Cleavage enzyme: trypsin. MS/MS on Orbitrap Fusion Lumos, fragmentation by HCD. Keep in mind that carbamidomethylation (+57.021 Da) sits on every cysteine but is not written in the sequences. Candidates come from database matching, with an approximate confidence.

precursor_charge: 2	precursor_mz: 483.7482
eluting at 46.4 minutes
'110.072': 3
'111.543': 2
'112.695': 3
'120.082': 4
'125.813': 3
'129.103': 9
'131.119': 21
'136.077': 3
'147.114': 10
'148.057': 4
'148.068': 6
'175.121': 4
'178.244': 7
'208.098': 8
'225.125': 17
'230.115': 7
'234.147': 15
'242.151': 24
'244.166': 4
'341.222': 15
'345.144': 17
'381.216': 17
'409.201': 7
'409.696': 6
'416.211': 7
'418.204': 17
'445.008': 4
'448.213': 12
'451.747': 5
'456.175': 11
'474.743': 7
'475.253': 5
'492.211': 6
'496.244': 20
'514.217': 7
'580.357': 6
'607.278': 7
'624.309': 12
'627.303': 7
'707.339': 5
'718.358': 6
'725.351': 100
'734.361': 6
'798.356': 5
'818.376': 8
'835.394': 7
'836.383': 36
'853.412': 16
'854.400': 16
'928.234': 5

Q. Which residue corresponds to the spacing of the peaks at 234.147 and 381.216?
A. A gap of 147.069 fits phenylalanine (F), residue mass 147.068.

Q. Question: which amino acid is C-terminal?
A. The residue is lysine (K).

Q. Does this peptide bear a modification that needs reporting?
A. Negative.

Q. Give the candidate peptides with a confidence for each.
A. LQTQDFSK
Estimated confidence: 0.99

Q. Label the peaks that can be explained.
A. 725.35: y6+ | 836.38: y7-NH3+ | 242.15: b2+ | 496.24: y4+ | 345.14: int. TQD | 381.22: y3+ | 225.13: b2-NH3+ | 418.20: y7-H2O++ | 853.41: y7+ | 234.15: y2+ | 624.31: y5+ | 147.11: y1+ | 129.10: y1-H2O+ | 230.12: int. QT | 607.28: y5-NH3+ | 474.74: precursor-H2O++ | 835.39: y7-H2O+ | 492.21: int. TQDF | 707.34: y6-H2O+ | 120.08: F immonium

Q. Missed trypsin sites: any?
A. None were missed.

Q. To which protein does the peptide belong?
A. Receptor-mediated endocytosis 1 isoform II (Q7KFZ3), residues 643 to 650; it is shared, with other genes numbering 1.

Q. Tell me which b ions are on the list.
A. b2.